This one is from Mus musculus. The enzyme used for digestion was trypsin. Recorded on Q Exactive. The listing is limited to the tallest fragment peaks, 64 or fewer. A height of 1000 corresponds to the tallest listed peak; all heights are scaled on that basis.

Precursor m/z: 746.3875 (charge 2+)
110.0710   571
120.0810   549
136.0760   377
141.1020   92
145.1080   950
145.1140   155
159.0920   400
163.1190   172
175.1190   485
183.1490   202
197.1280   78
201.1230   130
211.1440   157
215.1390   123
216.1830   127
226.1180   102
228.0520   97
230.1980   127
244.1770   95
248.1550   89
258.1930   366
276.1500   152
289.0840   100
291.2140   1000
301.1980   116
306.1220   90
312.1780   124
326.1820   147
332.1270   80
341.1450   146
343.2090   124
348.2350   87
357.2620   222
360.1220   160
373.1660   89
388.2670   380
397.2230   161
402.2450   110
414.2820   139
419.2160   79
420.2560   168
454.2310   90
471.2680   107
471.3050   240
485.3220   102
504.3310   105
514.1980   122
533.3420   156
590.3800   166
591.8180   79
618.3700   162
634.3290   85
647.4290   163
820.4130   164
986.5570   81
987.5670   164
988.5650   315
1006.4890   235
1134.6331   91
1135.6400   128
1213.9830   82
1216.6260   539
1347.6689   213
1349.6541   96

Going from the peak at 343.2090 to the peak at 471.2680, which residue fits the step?
They sit 128.0590 apart, and that matches glutamine (Q) (residue mass 128.0586).

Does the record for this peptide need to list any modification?
Modified: yes (an iTRAQ 4-plex tag on the N-terminus).

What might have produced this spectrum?
[iTRAQ4plex]-MPIWWYQPAR
Posterior probability: 99%

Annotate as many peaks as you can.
{"175.1190": "y(1)", "343.2090": "y(3)", "471.2680": "y(4)", "634.3290": "y(5)", "820.4130": "y(6)", "1006.4890": "y(7)", "1216.6260": "y(9)", "276.1500": "b(1)", "326.1820": "y(3)-17", "248.1550": "a(1)", "397.2230": "internal-PIW", "136.0760": "Y immonium", "159.0920": "W immonium", "145.1080": "whole tag"}

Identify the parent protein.
Ubiquitin carboxyl-terminal hydrolase 40 (Usp40, Q8BWR4), residues 935 to 944.

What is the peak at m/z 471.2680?
Peak at m/z 471.2680, assigned y(4): the last 4 residues (QPAR), charge 1+.

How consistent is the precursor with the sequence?
Since the calculated m/z is 746.3880, the error works out to -0.7 ppm.